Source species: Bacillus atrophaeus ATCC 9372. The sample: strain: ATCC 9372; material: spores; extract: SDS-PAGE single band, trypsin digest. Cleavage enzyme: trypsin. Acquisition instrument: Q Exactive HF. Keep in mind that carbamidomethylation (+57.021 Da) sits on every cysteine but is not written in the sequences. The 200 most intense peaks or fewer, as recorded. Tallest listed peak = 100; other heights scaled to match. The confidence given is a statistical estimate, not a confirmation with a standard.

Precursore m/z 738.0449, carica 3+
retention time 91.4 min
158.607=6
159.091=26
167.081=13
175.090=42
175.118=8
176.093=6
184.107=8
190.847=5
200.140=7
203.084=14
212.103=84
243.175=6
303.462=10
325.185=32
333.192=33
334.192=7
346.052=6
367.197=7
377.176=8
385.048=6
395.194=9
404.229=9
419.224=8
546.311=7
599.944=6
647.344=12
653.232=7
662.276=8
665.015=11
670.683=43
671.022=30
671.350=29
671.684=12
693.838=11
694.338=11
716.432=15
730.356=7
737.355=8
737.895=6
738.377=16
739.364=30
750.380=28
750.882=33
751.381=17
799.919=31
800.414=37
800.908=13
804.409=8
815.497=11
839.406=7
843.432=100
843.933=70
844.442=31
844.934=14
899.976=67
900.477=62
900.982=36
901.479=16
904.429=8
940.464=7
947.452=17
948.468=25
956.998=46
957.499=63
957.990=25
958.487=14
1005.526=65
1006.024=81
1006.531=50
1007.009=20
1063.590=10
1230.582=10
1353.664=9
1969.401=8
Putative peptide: AMPNLSVIRPADGNETAAAWK
ID confidence: very high
Not ruled out: nothing close
Elemental formula: C96H154N28O30S; Calculated mass: 2211.1106 Da; Mass error: +1.0 ppm; Intensity explained: 76%; Cleavages seen: 13 of 20; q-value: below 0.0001; Organism: Bacillus atrophaeus; Precursor neutral mass: 2211.113 Da; Order not fixed by the main ion series: A1-M2, P10-D12, G13-E15, W20-K21
Peak assignments: 159.091 is immonium W; 175.090 is a2; 176.093 is a2 13C; 184.107 is internal-PN-CO; 203.084 is b2; 212.103 is internal-PN; 325.185 is internal-PNL; 333.192 is y2; 334.192 is y2 13C; 404.229 is y3; 546.311 is y5; 647.344 is y6; 670.683 is y19^3; 671.022 is y19^3 13C; 693.838 is y13^2; 694.338 is y13^2 13C; 750.380 is y14^2; 750.882 is y14^2 13C; 751.381 is y14^2 13C2; 799.919 is y15^2; 800.414 is y15^2 13C; 843.432 is y16^2; 843.933 is y16^2 13C; 844.442 is y16^2 13C2; 899.976 is y17^2; 900.477 is y17^2 13C; 900.982 is y17^2 13C2; 901.479 is y17^2 13C3; 940.464 is b19^2; 947.452 is y9; 948.468 is y18-NH3^2; 956.998 is y18^2; 957.499 is y18^2 13C; 1005.526 is y19^2; 1006.024 is y19^2 13C; 1006.531 is y19^2 13C2; 1230.582 is y12